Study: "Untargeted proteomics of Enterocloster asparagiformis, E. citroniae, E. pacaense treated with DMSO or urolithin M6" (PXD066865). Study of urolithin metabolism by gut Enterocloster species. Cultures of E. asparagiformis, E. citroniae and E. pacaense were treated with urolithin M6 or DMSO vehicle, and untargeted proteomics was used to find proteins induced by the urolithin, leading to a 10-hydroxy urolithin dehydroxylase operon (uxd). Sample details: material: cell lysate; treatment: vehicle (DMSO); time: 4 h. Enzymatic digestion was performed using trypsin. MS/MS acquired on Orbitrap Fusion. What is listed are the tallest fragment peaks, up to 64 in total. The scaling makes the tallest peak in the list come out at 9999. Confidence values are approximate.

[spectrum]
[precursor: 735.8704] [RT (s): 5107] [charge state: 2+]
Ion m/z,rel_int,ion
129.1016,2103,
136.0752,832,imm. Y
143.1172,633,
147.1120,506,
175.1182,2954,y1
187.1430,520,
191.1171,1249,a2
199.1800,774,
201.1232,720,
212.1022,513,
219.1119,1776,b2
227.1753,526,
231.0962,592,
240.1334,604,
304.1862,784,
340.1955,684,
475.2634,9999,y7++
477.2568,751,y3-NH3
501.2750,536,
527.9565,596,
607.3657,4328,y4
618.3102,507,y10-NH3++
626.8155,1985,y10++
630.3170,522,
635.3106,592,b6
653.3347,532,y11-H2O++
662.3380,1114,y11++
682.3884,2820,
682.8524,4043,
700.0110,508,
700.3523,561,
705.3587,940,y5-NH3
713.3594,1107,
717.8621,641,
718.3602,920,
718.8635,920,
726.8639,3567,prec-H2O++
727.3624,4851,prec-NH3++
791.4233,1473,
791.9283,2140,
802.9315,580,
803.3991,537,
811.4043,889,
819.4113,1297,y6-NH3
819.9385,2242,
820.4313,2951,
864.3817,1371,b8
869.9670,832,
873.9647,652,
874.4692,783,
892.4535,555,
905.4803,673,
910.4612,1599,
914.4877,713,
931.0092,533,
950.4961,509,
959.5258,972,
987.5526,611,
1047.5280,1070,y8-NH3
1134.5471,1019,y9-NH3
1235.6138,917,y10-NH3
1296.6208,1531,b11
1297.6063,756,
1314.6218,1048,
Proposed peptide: FATSDLNDLYRR (confidence 0.99)
Mods: none
Molecular formula: C64H99N19O21